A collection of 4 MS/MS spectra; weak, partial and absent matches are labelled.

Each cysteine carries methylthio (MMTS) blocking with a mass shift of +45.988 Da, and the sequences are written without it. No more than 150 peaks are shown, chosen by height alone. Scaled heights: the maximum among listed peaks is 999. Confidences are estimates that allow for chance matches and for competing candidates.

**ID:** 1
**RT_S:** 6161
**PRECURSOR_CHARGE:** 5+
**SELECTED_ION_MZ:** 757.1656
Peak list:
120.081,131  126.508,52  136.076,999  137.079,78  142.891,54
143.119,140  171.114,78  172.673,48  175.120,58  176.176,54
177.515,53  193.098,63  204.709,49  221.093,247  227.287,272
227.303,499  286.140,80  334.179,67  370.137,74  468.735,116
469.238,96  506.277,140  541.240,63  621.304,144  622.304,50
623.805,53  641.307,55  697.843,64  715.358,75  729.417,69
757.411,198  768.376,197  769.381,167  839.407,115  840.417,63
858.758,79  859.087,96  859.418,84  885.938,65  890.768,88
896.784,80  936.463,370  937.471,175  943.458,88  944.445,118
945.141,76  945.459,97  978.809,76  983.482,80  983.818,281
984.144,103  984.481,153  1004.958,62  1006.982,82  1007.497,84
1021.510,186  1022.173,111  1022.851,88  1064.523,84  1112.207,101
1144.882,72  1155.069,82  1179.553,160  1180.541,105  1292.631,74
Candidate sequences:
1. YGLDGNTIDFIGHAVALHTNDQHLDQPAFDTVMR, good
Error: -1.0 ppm
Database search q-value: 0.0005
Peak assignments: 175.120 -> y1+ +R, 506.277 -> y4+ +TVM, 621.304 -> y5+ +D, 768.376 -> y6+ +F, 839.407 -> y7+ +A, 936.463 -> y8+ +P, 468.735 -> y8++, 1064.523 -> y9+ +Q, 1179.553 -> y10+ +D, 1292.631 -> y11+ +L, 715.358 -> y12++ +H, 944.445 -> y16++, 945.141 -> y25+++, 983.482 -> y26+++ +D, 221.093 -> b2+ +YG, 334.179 -> b3+ +L, 193.098 -> a2+, 143.119 -> internal-GL-CO, 171.114 -> internal-GL, 286.140 -> internal-GLD, 120.081 -> imm(F), 136.076 -> imm(Y), 137.079 -> imm(Y) isotope, 469.238 -> y8++ isotope, 622.304 -> y5+ isotope, 769.381 -> y6+ isotope, 840.417 -> y7+ isotope, 937.471 -> y8+ isotope

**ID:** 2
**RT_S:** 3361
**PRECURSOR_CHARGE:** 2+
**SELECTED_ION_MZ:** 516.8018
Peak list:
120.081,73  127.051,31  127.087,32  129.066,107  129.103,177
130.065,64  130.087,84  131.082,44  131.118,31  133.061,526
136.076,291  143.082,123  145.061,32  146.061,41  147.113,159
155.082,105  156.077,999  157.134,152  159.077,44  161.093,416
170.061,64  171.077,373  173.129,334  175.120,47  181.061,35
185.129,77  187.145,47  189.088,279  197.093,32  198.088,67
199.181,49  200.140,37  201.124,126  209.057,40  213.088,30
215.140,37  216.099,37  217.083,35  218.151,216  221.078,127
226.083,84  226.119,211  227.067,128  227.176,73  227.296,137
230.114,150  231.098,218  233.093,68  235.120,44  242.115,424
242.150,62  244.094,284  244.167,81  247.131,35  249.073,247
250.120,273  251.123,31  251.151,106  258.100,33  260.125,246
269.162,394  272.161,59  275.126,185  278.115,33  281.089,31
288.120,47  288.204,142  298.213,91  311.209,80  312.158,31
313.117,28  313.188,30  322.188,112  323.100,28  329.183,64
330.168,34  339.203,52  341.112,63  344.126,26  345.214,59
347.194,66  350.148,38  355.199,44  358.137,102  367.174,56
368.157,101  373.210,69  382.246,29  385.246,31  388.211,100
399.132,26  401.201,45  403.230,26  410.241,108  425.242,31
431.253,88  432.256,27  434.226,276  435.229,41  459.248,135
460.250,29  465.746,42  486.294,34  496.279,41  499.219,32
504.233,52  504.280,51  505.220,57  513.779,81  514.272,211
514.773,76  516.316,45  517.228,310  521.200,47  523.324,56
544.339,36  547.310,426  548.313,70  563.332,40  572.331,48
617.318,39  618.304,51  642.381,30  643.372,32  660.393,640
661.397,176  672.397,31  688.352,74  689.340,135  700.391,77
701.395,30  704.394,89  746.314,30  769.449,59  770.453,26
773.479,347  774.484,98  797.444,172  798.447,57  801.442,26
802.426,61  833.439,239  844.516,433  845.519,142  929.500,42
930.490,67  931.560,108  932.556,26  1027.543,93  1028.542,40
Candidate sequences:
1. TSALLLSEAK, tentative
2. TSAILLSEAK, tentative
Peak assignments, assuming the first: 147.113 -> y1+ +K, 218.151 -> y2+ +A, 347.194 -> y3+ +E, 434.226 -> y4+ +S, 547.310 -> y5+ +L, 660.393 -> y6+ +L, 773.479 -> y7+ +L, 844.516 -> y8+ +A, 189.088 -> b2+ +TS, 260.125 -> b3+ +A, 373.210 -> b4+ +L, 486.294 -> b5+ +L, 129.103 -> y1-H2O+, 130.087 -> y1-NH3+, 200.140 -> y2-H2O+, 201.124 -> y2-NH3+, 329.183 -> y3-H2O+, 330.168 -> y3-NH3+, 642.381 -> y6-H2O+, 643.372 -> y6-NH3+, 322.188 -> y6-NH3++, 171.077 -> b2-H2O+, 242.115 -> b3-H2O+, 355.199 -> b4-H2O+, 797.444 -> b8-H2O+, 161.093 -> a2+, 345.214 -> a4+, 272.161 -> internal-SAL, 288.120 -> internal-SEA, 298.213 -> internal-ALL, 385.246 -> internal-SALL, 435.229 -> y4+ isotope, 548.313 -> y5+ isotope, 661.397 -> y6+ isotope, 774.484 -> y7+ isotope, 798.447 -> b8-H2O+ isotope, 845.519 -> y8+ isotope

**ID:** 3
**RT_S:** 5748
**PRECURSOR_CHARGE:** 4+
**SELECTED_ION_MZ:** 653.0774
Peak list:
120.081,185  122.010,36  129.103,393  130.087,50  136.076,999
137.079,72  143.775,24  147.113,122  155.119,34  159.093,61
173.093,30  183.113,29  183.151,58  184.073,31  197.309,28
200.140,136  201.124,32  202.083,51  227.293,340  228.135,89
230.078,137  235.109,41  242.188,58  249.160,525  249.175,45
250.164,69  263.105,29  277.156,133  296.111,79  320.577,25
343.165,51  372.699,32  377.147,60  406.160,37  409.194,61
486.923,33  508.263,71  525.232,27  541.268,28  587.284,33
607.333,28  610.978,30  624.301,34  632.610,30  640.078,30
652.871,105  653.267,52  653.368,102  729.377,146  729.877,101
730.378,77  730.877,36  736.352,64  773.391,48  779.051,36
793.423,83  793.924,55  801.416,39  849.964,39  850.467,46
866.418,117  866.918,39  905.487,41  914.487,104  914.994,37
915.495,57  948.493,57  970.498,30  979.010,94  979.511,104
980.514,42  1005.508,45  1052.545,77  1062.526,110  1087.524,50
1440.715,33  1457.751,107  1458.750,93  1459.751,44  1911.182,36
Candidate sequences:
1. YLNDFEELKPLGQGGFGHVVLCK, firm
Error: -0.5 ppm
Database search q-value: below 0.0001
Peak assignments: 147.113 -> y1+ +K, 296.111 -> y2+ +C, 409.194 -> y3+ +L, 508.263 -> y4+ +V, 607.333 -> y5+ +V, 372.699 -> y6++ +H, 801.416 -> y7+ +G, 948.493 -> y8+ +F, 1005.508 -> y9+ +G, 1062.526 -> y10+ +G, 624.301 -> y12++ +GQ, 1457.751 -> y14+ +PL, 729.377 -> y14++, 793.423 -> y15++ +K, 849.964 -> y16++ +L, 914.487 -> y17++ +E, 979.010 -> y18++ +E, 1052.545 -> y19++ +F, 277.156 -> b2+ +YL, 129.103 -> y1-H2O+, 130.087 -> y1-NH3+, 587.284 -> y11-NH3++, 1440.715 -> y14-NH3+, 905.487 -> y17-H2O++, 970.498 -> y18-NH3++, 249.160 -> a2+, 200.140 -> internal-LN-CO, 202.083 -> internal-ND-CO, 228.135 -> internal-LN, 230.078 -> internal-ND, 235.109 -> internal-DF-CO, 242.188 -> internal-LK, 263.105 -> internal-DF, 343.165 -> internal-LND, 377.147 -> internal-NDF, 406.160 -> internal-FEE, 120.081 -> imm(F), 136.076 -> imm(Y), 137.079 -> imm(Y) isotope, 250.164 -> a2+ isotope, 729.877 -> y14++ isotope, 730.378 -> y14++ 2nd isotope, 730.877 -> y14++ 3rd isotope, 793.924 -> y15++ isotope, 850.467 -> y16++ isotope, 914.994 -> y17++ isotope, 915.495 -> y17++ 2nd isotope, 979.511 -> y18++ isotope, 1458.750 -> y14+ isotope, 1459.751 -> y14+ 2nd isotope

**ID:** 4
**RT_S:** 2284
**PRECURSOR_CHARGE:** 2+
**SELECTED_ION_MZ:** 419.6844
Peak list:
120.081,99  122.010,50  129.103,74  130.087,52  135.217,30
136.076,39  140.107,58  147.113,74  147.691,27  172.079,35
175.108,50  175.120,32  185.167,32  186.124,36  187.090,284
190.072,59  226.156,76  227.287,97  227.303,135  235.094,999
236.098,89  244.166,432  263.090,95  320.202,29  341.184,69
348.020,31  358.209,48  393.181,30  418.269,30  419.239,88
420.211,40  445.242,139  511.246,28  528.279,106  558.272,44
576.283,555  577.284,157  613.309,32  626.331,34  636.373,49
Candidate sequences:
1. CIMSNPK, firm
Error: -0.5 ppm
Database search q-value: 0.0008
Peak assignments: 147.113 -> y1+ +K, 244.166 -> y2+ +P, 358.209 -> y3+ +N, 445.242 -> y4+ +S, 576.283 -> y5+ +M, 263.090 -> b2+ +CI, 129.103 -> y1-H2O+, 130.087 -> y1-NH3+, 226.156 -> y2-H2O+, 341.184 -> y3-NH3+, 558.272 -> y5-H2O+, 122.010 -> a1+, 235.094 -> a2+, 236.098 -> a2+ isotope, 577.284 -> y5+ isotope

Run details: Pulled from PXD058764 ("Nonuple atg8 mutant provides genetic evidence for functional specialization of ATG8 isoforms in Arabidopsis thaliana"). organism=Arabidopsis thaliana. Seedlings in ½ MS or nitrogen-free ½ MS overnight, 50 µM biotin 1 h; streptavidin pull-down, on-bead trypsin digestion; nanoLC C18 120 min gradient, Orbitrap Exploris 480 DDA with FAIMS (CV −45/−60/−75 V). Sample details: strain: Col-0; material: seedlings, 7-day-old; extract: streptavidin pull-down of biotinylated proteins, on-bead trypsin digest. The proteins underwent trypsin digestion. Spectra were acquired by HCD fragmentation; the instrument was Orbitrap Exploris 480.